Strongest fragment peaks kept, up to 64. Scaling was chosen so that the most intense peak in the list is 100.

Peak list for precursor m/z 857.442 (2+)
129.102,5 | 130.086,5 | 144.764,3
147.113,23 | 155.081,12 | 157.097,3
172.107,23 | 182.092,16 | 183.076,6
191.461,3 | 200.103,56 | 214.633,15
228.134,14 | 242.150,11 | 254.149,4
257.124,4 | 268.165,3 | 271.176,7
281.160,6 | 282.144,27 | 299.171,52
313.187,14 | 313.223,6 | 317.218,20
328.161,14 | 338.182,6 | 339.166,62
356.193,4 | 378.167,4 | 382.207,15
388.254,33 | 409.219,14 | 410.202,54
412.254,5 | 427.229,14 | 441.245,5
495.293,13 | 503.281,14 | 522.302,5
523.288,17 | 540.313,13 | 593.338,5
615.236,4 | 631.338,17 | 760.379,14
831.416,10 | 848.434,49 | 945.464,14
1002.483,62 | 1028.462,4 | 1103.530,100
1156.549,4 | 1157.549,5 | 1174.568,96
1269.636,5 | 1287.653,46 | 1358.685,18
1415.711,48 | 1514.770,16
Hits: {"QAVGALATGNAEQDAGIK": "99%"}
Modified residues: none
Explained intensity: 90%
Bond coverage: 15 of 17
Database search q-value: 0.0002
Measured neutral mass: 1712.869 Da
Peak assignments: 147.113 = y(1) +K, 317.218 = y(3) +GI, 388.254 = y(4) +A, 503.281 = y(5) +D, 631.338 = y(6) +Q, 760.379 = y(7) +E, 831.416 = y(8) +A, 945.464 = y(9) +N, 1002.483 = y(10) +G, 1103.530 = y(11) +T, 1174.568 = y(12) +A, 1287.653 = y(13) +L, 1358.685 = y(14) +A, 1415.711 = y(15) +G, 1514.770 = y(16) +V, 200.103 = b(2) +QA, 299.171 = b(3) +V, 356.193 = b(4) +G, 427.229 = b(5) +A, 540.313 = b(6) +L, 129.102 = y(1)-18, 130.086 = y(1)-17, 1156.549 = y(12)-18, 1157.549 = y(12)-17, 1269.636 = y(13)-18, 182.092 = b(2)-18, 183.076 = b(2)-17, 281.160 = b(3)-18, 282.144 = b(3)-17, 338.182 = b(4)-18, 339.166 = b(4)-17, 409.219 = b(5)-18, 410.202 = b(5)-17, 522.302 = b(6)-18, 523.288 = b(6)-17, 593.338 = b(7)-18, 172.107 = a(2), 271.176 = a(3), 848.434 = prec-18(2+), 157.097 = internal VG, 228.134 = internal AVG, 242.150 = internal GAL, 313.187 = internal GALA

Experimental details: Proteins were cut into peptides with trypsin. Acquisition instrument: Q Exactive HF.